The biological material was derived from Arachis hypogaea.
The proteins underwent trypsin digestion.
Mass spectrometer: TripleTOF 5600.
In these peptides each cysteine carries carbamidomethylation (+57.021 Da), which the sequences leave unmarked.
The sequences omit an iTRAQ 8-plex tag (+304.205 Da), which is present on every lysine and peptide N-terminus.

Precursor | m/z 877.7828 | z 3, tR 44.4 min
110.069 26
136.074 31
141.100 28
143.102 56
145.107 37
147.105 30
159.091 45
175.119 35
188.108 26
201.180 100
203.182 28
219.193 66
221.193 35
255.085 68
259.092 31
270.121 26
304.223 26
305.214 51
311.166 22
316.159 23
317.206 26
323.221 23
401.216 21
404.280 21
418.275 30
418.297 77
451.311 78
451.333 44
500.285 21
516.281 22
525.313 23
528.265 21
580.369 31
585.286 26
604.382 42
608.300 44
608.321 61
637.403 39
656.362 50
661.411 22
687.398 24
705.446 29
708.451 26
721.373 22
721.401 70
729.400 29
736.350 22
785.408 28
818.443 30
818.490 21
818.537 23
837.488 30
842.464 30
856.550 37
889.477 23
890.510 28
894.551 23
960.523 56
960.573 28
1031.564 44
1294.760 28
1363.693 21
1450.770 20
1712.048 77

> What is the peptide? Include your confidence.
STDLPAAAVEDSSFVEAWK
Confidence in the match: confident, 99%

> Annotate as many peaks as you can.
451.311 [y1], 721.401 [b4], 608.321 [b3], 960.523 [b7], 305.214 [whole tag], 159.091 [Imm-W], 1031.564 [b8], 637.403 [y2], 837.488 [y4], 818.443 [b5], 889.477 [b6]

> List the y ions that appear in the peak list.
y1, y2 and y4.